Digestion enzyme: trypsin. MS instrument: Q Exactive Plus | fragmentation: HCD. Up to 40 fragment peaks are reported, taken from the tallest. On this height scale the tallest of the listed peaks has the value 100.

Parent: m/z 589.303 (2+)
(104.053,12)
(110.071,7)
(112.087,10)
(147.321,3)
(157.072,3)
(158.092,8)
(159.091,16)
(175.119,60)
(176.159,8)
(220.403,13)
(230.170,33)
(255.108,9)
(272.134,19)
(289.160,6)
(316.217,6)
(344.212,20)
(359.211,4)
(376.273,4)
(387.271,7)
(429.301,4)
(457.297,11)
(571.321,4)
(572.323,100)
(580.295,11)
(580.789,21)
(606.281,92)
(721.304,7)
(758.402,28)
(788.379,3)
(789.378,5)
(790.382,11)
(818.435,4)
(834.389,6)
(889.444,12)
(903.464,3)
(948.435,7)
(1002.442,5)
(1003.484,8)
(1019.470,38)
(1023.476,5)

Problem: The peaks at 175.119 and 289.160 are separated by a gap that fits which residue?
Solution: The residue mass of asparagine (N) is 114.043, which matches the gap of 114.041.

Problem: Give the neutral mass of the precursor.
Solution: In daltons, 1176.591, from (m/z − 1.00728) × 2.

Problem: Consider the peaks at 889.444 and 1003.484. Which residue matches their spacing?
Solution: The distance between the peaks is 114.040, which fits the residue mass of asparagine (N), 114.043.

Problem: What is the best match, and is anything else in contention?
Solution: (+229.16)-NLDWMNR
Est. probability: 0.99

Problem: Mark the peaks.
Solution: immonium M at 104.053, immonium R-NH3 at 112.087, y1-NH3 at 158.092, immonium W at 159.091, y1 at 175.119, whole tag at 230.170, y2-NH3 at 272.134, y2 at 289.160, a1 at 316.217, b1 at 344.212, a2 at 429.301, b2 at 457.297, b3 at 572.323, p-H2O(2+) at 580.295, p-NH3(2+) at 580.789, y4 at 606.281, y5 at 721.304, b4 at 758.402, y6 at 834.389, b5 at 889.444, b6 at 1003.484

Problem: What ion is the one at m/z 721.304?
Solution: At m/z 721.304: y5, corresponding to the last 5 residues (DWMNR), charge 1+.

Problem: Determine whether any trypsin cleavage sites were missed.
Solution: No, none.

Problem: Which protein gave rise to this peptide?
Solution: Hsp20/alpha crystallin family protein (DQK91_15700, A0A6P1ZHT2), residues 13 to 19.

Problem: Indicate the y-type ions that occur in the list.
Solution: y1, y2, y4, y5 and y6.